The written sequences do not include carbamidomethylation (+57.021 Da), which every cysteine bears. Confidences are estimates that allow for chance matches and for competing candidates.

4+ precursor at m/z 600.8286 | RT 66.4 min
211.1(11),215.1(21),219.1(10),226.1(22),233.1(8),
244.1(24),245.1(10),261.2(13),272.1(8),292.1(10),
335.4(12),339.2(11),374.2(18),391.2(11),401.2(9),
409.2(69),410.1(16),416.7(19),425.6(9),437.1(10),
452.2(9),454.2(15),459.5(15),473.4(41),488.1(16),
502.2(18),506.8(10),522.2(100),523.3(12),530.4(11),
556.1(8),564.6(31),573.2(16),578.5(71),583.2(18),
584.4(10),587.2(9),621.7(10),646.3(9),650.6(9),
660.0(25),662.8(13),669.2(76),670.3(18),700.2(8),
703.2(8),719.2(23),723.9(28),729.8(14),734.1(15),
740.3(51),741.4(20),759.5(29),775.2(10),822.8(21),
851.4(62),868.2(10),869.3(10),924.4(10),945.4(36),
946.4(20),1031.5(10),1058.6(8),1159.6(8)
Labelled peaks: 409.2 y3 | 522.2 y4 | 669.2 y5 | 335.4 y5^2+ | 740.3 y6 | 1031.5 y8 | 621.7 y10^2+ | 775.2 y13^2+ | 924.4 y15^2+ | 215.1 b2 | 1159.6 b10 | 244.1 y2-18 | 391.2 y3-18 | 851.4 y7-17 | 868.2 y14^2+ or y7 | 410.1 y3 isotope | 523.3 y4 isotope | 670.3 y5 isotope | 741.4 y6 isotope
Leading candidate: DVPQLIWHGLPLYQAFLFSR (confident, 99%)
Monoisotopic mass: 2399.2790 Da; Mass error: +2.6 ppm; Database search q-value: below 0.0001; Protein match: Pyruvate dehydrogenase E1 component subunit alpha (pdhA, P21881); Residues: 107-126; Species: Bacillus subtilis; Precursor neutral mass: 2399.285 Da; Residues the ladder does not order: D1-V2, P3-L5, I6-W7, H8-L10, P11-L12, Y13-Q14, F18-R20

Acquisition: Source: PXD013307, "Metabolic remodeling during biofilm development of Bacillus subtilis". Origin (species): Bacillus subtilis subsp. subtilis NCIB 3610 = ATCC 6051 = DSM 10. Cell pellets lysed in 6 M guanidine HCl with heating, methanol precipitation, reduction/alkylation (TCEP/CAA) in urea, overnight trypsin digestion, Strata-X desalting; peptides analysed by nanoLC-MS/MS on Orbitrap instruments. The peptides result from digestion with trypsin. Acquired with HCD fragmentation. Fragment tolerance: 0.5 m/z.